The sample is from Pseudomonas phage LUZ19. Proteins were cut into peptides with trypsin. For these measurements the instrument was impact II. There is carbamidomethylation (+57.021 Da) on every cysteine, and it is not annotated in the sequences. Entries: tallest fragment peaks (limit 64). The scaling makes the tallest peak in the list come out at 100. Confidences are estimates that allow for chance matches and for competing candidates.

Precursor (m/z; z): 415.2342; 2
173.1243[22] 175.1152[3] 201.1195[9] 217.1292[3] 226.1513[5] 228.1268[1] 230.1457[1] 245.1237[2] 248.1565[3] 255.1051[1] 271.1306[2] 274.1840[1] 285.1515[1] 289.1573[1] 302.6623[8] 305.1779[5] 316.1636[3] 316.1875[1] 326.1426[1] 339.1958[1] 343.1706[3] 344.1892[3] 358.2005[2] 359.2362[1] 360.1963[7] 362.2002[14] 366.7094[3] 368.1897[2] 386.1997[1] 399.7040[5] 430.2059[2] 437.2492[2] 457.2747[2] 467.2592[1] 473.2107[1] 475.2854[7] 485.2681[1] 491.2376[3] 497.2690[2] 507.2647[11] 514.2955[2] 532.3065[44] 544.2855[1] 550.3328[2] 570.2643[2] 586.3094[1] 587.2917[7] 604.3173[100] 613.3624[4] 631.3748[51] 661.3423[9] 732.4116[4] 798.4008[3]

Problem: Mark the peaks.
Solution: y1 at 175.12 | b2 at 226.15 | y2 at 289.16 | y5(2+) at 302.66 | int PFA at 316.16 | y3-NH3 at 343.17 | y6-NH3(2+) at 358.20 | y3 at 360.20 | y6(2+) at 366.71 | int PFAN at 430.21 | y4 at 507.26 | y5-NH3 at 587.29 | y5 at 604.32 | y6 at 732.41

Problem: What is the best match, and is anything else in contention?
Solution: PKPFANR
P(correct): 0.99
Also possible: none in contention

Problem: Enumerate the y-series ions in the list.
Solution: y1, y2, y3, y4, y5 and y6.

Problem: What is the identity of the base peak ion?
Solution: The ion y5 gives the peak at m/z 604.3173; it corresponds to the last 5 residues (PFANR), charge 1+.